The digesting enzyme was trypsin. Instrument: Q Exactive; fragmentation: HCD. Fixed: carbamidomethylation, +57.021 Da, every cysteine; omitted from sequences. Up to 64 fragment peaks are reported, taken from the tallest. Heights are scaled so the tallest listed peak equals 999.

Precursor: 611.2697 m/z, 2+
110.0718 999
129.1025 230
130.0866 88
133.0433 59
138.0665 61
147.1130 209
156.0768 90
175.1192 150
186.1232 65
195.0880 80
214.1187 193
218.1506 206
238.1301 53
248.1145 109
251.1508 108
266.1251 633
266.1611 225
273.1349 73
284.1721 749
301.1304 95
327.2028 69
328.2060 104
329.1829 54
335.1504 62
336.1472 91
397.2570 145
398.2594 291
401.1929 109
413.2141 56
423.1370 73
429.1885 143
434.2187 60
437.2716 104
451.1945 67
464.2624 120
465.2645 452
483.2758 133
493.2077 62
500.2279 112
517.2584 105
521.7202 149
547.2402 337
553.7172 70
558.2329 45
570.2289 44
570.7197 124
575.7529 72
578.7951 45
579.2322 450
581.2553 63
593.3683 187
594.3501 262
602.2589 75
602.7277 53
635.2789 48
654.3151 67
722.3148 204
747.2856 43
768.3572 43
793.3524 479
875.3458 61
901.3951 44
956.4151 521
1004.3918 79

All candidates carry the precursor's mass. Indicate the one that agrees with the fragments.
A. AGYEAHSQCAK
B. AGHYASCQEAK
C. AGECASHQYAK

B, sequence AGHYASCQEAK. Matched b and y ions per candidate: 6 for A, 14 for B and 5 for C.

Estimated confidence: very high
Peaks accounted for: 110.0718 imm H | 129.1025 y1-18 | 130.0866 y1-17 | 133.0433 imm C(cam) | 147.1130 y1 | 195.0880 int GH | 218.1506 y2 | 238.1301 a3 | 248.1145 b3-18 | 266.1251 b3 | 273.1349 int HY-28 | 301.1304 int HY | 329.1829 y3-18 | 401.1929 a4 | 429.1885 b4 | 500.2279 b5 | 547.2402 y9^2 | 575.7529 y10^2 | 602.2589 precursor-18^2 | 635.2789 y5 | 722.3148 y6 | 747.2856 b7 | 793.3524 y7 | 875.3458 b8 | 956.4151 y8 | 1004.3918 b9